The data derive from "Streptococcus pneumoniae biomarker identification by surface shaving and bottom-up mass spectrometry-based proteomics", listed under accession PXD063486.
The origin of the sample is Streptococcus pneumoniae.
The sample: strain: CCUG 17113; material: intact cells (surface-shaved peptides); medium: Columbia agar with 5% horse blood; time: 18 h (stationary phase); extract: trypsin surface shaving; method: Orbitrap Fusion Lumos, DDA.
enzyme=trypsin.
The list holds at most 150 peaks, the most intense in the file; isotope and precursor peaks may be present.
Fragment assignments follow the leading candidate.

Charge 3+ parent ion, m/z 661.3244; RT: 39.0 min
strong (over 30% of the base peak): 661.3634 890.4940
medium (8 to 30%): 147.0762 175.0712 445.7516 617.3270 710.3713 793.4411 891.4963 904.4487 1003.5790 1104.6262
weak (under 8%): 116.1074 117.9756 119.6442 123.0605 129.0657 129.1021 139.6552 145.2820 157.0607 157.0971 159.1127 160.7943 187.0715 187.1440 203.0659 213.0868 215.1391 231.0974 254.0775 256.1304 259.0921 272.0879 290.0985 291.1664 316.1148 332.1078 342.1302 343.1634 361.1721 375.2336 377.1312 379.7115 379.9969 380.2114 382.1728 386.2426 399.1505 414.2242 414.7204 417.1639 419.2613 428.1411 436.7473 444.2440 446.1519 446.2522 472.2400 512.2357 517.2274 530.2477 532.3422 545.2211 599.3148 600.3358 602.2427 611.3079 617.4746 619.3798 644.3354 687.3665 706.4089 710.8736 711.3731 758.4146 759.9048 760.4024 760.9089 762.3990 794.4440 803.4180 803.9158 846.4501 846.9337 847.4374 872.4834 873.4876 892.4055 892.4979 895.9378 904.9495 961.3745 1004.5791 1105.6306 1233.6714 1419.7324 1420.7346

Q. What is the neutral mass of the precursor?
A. 1980.951 Da. Working: subtract the proton mass 1.00728 from the m/z, then multiply by 3.

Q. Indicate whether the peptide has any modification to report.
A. Negative.

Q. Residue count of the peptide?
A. 20 amino acid residues.

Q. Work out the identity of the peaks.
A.
y3+ +SGK 291.1664
y4+ +K 419.2613
y5+ +L 532.3422
y6+ +S 619.3798
y7+ +S 706.4089
y8+ +S 793.4411
y9+ +P 890.4940
y9++ 445.7516
y10+ +L 1003.5790
y11+ +T 1104.6262
y12+ +E 1233.6714
y14+ +GE 1419.7324
y14++ 710.3713
y15++ +V 759.9048
y16++ +S 803.4180
y17++ +S 846.9337
y18++ +D 904.4487
b2+ +SS 175.0712
b3+ +D 290.0985
b4+ +S 377.1312
y1-H2O+ 129.1021
y9-H2O+ 872.4834
y9-H2O++ 436.7473
y18-NH3++ 895.9378
b2-H2O+ 157.0607
b3-H2O+ 272.0879
b5-H2O+ 446.1519
b6-H2O+ 545.2211
b7-H2O+ 602.2427
b10-H2O+ 961.3745
a2+ 147.0762
internal-VG 157.0971
internal-GE 187.0715
internal-TL-CO 187.1440
internal-SD 203.0659
internal-ET-H2O 213.0868
internal-TL 215.1391
internal-ET 231.0974
internal-EE 259.0921
internal-GEE 316.1148
internal-LKSG 386.2426
internal-GEET 417.1639
internal-PSSSL 472.2400
internal-PSSSLK 600.3358
y9++ M+1 446.2522
y14++ M+1 710.8736
y14++ M+2 711.3731
y15++ M+1 760.4024
y15++ M+2 760.9089
y8+ M+1 794.4440
y16++ M+1 803.9158
y17++ M+1 847.4374
y9-H2O+ M+1 873.4876
y9+ M+1 891.4963
y9+ M+2 892.4979
y18++ M+1 904.9495
y10+ M+1 1004.5791
y11+ M+1 1105.6306
y14+ M+1 1420.7346

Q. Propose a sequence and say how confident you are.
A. SSDSSVGEETLPSSSLKSGK (prob. 0.99)